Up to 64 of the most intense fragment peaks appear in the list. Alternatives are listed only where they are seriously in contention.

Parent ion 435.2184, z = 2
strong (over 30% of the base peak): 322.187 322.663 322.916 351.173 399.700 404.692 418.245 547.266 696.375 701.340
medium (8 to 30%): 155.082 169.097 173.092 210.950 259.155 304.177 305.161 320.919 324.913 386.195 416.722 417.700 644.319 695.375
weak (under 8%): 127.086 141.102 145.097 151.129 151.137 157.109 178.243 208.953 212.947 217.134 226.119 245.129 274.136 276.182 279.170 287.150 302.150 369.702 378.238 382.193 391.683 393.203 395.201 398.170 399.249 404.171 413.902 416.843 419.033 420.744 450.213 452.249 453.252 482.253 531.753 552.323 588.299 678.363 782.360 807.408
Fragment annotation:
450.213 → y4
547.266 → y5 +P
274.136 → y5^2
644.319 → y6 +P
322.663 → y6^2
701.340 → y7 +G
351.173 → y7^2
399.700 → y8^2 +P
169.097 → b2 +AP
226.119 → b3 +G
305.161 → b4-H2O
141.102 → a2
127.086 → PG-CO internal
155.082 → PG internal
First choice: APGPPGRSM
ID confidence: high
Elemental formula: C36H60N12O11S | Calculated monoisotopic mass: 868.4225 Da | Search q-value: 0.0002 | Protein: Ribonucleoprotein PTB-binding 1 (RAVER1, Q8IY67) | Residues: 298-306 | Precursor neutral mass: 868.422 Da

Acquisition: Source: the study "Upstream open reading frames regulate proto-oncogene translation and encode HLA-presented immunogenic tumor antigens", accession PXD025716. Sample origin: Homo sapiens. The sample: material: CD34-enriched hematopoietic progenitor cells from mobilized blood; clinical group: benign (no hematological malignancy); extract: HLA class I peptides (W6/32 immunoaffinity); method: nano-LC-MS/MS, Orbitrap Fusion Lumos, CID, positive. No digest: the peptides were measured without adding a protease. The technique used to fragment the peptides was CID.